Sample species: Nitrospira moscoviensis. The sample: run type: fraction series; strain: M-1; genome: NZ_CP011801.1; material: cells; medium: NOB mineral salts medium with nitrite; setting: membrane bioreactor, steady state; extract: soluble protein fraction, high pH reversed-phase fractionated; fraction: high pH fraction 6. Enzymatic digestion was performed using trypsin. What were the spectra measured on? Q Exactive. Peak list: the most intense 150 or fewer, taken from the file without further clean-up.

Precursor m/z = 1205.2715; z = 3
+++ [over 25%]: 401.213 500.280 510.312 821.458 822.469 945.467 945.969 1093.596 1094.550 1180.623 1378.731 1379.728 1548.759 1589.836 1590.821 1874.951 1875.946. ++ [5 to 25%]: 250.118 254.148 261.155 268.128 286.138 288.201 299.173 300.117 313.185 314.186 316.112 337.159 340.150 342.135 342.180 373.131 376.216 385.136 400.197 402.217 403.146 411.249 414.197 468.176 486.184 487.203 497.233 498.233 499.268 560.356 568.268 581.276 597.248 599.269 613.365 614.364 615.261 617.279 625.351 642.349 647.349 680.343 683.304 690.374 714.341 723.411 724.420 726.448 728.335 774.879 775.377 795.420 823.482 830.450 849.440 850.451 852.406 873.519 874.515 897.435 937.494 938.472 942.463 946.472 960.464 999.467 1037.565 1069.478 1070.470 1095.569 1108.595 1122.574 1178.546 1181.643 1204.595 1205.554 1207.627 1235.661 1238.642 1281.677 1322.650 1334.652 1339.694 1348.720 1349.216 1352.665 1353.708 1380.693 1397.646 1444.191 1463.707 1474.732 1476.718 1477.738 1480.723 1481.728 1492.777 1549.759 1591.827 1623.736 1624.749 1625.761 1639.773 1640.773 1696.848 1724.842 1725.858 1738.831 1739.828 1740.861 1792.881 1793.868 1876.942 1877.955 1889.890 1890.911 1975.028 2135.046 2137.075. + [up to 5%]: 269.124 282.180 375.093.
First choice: EIDEAGIFAVVHAQPFPPFPEDIGTDPVDVHVR 90%
Modifications: none; Formula: C166H245N41O50; Error: +1.0 ppm; Protein's organism: Nitrospira moscoviensis; Order taken from the database: E1-E4, A5-G6, F8-A13, P15-F16, P18-F19, P20-E21, G24-D26, P27-V28, H31-R33
Annotated peaks:
  286.14 internal DIG
  316.11 internal DEA
  337.16 internal HAQ
  340.15 b3-H2O
  342.18 internal PFP
  373.13 internal DEAG
  411.25 y3
  487.20 b4
  510.31 y4
  597.25 b6-H2O
  615.26 b6
  625.35 y5
  647.35 internal PVDVHV
  683.30 internal PPFPED
  728.34 b7
  774.88 y14 2+
  775.38 y14 2+ iso1
  821.46 y7
  822.47 y7 iso1
  945.47 y17 2+
  945.97 y17 2+ iso1
  946.47 y17 2+ iso2
  1094.55 y10
  1122.57 y20-H2O 2+
  1207.63 y11
  1322.65 y12
  1334.65 b13-H2O
  1352.67 b13
  1463.71 b14-NH3
  1480.72 b14
  1481.73 b14 iso1
  1548.76 y14
  1549.76 y14 iso1
  1696.85 a16
  1724.84 b16
  1725.86 b16 iso1
  1792.88 y16
  1889.89 y17
Apparently also in the isolation window: GEDTTLGQDPLIHVYVPTSPNPTSGYFLLVPER, 3+, precursor 1204.95. Ions: y3 401.21, b4 403.15, y4 500.28, y5 613.37, y6 726.45, y7 873.52, y9 1093.60, y10 1180.62, y11 1281.68, y12 1378.73, b14 1476.72, y13 1492.78, y17 1874.95, y19 2137.08